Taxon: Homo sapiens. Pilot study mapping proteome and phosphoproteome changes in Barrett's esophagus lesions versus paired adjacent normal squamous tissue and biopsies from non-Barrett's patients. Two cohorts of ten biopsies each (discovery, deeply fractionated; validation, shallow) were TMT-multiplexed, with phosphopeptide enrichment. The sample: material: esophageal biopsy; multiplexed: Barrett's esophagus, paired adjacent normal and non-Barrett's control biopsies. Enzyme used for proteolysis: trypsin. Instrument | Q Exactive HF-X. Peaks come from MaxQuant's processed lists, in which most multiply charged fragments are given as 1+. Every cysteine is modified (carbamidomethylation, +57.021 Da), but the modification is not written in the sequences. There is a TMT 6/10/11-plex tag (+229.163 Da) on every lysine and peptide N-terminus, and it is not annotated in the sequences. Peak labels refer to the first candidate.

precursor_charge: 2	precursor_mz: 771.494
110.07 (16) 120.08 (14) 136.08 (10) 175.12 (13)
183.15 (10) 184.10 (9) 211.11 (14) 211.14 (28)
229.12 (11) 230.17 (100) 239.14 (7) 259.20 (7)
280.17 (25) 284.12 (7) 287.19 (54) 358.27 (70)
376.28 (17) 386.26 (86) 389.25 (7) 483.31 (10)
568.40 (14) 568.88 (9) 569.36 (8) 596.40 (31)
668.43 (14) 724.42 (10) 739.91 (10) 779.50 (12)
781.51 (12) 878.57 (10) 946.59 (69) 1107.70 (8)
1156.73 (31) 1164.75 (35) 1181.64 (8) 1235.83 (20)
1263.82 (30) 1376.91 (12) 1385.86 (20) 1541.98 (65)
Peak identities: 946.59 -> y6, 1156.73 -> y8 +PI, 287.19 -> b1 +G, 386.26 -> b2 +V, 483.31 -> b3 +P, 596.40 -> b4 +I, 1164.75 -> b7 +PNK, 1263.82 -> b8 +V, 1376.91 -> b9 +I, 259.20 -> a1, 358.27 -> a2, 568.40 -> a4, 1235.83 -> a8, 1541.98 -> prec, 183.15 -> internal-PI-28, 211.14 -> internal-PI, 569.36 -> internal-PNK, 668.43 -> internal-PNKV, 779.50 -> internal-PIPNK, 781.51 -> internal-PNKVI, 878.57 -> internal-PIPNKV, 120.08 -> immonium F, 230.17 -> tag ion
Candidates, best first:
1. GVPIPNKVIF (99%)
Modifications: only the fixed ones
Molecular formula: C69[13C]8H126N14[15N]2O16
Theoretical neutral mass: 1540.9747 Da
Matched intensity: 79%
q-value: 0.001
Protein match: Alpha-2-macroglobulin (A2M, P01023)
Position in protein: 376-385
Organism: Homo sapiens
Cleavage: one end was not made by the enzyme
Residues whose order the peaks leave open: P5-K7